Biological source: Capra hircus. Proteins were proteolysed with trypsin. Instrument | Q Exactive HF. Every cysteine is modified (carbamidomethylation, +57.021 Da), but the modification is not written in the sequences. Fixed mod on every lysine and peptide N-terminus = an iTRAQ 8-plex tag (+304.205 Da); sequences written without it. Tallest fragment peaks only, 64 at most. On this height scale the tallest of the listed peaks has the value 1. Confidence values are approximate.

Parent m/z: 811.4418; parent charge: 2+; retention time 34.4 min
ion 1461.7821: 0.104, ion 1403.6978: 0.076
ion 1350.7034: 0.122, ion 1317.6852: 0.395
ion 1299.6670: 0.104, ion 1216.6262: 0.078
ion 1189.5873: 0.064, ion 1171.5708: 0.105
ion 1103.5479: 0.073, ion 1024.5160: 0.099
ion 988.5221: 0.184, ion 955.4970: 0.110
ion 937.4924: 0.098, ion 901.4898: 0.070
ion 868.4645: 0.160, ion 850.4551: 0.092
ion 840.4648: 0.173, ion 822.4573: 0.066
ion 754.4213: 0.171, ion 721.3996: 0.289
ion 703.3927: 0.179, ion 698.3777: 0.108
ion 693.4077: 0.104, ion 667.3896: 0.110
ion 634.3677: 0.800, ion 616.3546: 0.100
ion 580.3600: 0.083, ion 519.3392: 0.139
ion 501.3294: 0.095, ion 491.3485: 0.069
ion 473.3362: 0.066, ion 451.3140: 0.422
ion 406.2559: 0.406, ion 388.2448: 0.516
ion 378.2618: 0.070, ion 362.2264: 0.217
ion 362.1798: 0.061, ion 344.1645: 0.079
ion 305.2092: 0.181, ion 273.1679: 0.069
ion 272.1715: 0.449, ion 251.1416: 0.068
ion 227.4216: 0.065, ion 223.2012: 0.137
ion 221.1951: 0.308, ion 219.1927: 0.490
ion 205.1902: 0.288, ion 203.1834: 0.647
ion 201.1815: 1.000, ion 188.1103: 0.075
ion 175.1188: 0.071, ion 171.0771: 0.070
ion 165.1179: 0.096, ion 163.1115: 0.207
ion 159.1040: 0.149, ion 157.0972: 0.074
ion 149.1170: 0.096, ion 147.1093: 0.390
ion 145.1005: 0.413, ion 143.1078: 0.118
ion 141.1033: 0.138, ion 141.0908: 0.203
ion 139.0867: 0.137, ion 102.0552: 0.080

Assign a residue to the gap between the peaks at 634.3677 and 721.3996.
The residue mass of serine (S) is 87.0320, which matches the gap of 87.0319.

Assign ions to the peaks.
y1 +K (451.3140); y2 +E (580.3600); y3 +S (667.3896); y4 +S (754.4213); y5 +F (901.4898); y6 +S (988.5221); y7 +D (1103.5479); y8 +L (1216.6262); b1 +T (406.2559); b2 +L (519.3392); b3 +D (634.3677); b4 +S (721.3996); b5 +F (868.4645); b6 +S (955.4970); b8 +SE (1171.5708); b2-H2O (501.3294); b3-H2O (616.3546); b4-H2O (703.3927); b5-H2O (850.4551); b6-H2O (937.4924); b7-H2O (1024.5160); a1 (378.2618); a2 (491.3485); a4 (693.4077); E immonium (102.0552); tag ion (305.2092)

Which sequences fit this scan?
TLDSFSSEK 99%

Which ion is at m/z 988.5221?
At m/z 988.5221: y6, corresponding to the last 6 residues (SFSSEK), charge 1+.

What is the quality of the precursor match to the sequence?
Since the calculated m/z is 811.4483, the error works out to -8.0 ppm.

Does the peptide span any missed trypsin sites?
No site was missed.